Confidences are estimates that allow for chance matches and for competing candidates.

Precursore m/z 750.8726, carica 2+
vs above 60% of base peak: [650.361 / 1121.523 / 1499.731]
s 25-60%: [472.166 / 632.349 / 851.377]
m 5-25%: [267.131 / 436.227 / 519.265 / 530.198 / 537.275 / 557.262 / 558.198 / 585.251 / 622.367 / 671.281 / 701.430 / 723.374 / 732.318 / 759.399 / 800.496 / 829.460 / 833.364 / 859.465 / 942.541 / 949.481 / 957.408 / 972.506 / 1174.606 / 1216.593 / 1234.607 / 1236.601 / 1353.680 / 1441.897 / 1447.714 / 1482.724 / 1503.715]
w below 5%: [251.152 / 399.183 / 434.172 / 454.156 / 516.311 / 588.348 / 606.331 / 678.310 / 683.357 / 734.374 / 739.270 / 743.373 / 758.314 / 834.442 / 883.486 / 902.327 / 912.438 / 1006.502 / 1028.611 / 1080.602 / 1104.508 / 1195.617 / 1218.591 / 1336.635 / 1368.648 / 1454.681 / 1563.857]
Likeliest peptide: IHGQTIPSDGDIFT
P(correct): 99%
Mods: none; Calculated monoisotopic mass: 1499.7256 Da; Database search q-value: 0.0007; Protein match: Aldehyde dehydrogenase 1A1 (Aldh1a1, P24549); Protein positions: 140-153; Cleavage: one end was not made by the enzyme; Stretches of unproven order: I1-H2, G3-Q4, P7-S8, F13-T14
What each peak is:
251.152 b(2)
267.131 y(2)
436.227 b(4)
472.166 int. PSDGD
519.265 b(5)-H2O
537.275 b(5)
585.251 int. PSDGDI
622.367 a(6)
632.349 b(6)-H2O
650.361 b(6)
833.364 y(8)-H2O
834.442 b(8)
851.377 y(8)
949.481 b(9)
1006.502 b(10)
1104.508 b(11)-NH3
1121.523 b(11)
1216.593 b(12)-H2O
1234.607 b(12)

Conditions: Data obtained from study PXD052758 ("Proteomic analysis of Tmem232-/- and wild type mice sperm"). This sample is of Mus musculus origin. Sample conditions: material: sperm from caudal epididymis; time: 8 weeks old; multiplexed genotypes: Tmem232 knockout and wild type. Proteins were cut into peptides with trypsin. Tandem mass spectra were obtained on timsTOF Pro. Fragment m/z values are singly charged equivalents where a charge could be assigned, and as recorded otherwise.